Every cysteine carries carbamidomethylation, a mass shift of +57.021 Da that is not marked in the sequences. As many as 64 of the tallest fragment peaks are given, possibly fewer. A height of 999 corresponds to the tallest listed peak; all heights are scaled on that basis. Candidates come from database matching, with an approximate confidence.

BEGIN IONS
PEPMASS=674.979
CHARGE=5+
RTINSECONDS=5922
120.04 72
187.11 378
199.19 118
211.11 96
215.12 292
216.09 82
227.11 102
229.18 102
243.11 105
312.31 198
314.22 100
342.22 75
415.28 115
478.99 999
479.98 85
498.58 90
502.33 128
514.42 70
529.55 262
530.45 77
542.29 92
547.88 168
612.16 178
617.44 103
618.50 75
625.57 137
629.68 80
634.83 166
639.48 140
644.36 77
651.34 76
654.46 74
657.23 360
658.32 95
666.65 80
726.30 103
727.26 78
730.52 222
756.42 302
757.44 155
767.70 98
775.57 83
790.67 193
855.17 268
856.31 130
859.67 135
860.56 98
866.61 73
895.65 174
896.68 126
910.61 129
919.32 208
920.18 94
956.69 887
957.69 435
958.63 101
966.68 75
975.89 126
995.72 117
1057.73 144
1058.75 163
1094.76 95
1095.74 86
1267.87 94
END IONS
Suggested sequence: DVVVEKPLEAVEILQEEEVVEVPKPVVVEK
Match confidence: 90%
Calculated monoisotopic mass: 3369.8535 Da
Cleavages seen: 9 of 29
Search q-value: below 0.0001
Protein's organism: Toxoplasma gondii
Neutral mass: 3369.859 Da
Order taken from the database: D1-V2, V4-E5, K6-I13, E17-V19, V20-V22, P23-K30
Fragment assignments: 187.11 (a2), 215.12 (b2), 314.22 (b3), 514.42 (a5), 542.29 (b5), 612.16 (y11++), 790.67 (y14++), 855.17 (y15++), 895.65 (y8), 919.32 (y16++), 975.89 (y17++)

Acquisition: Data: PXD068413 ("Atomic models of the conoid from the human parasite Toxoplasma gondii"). The origin of the sample is Toxoplasma gondii. Digested with trypsin. MS/MS acquired on Orbitrap Eclipse. Expect fragment mass errors of up to 0.5 m/z.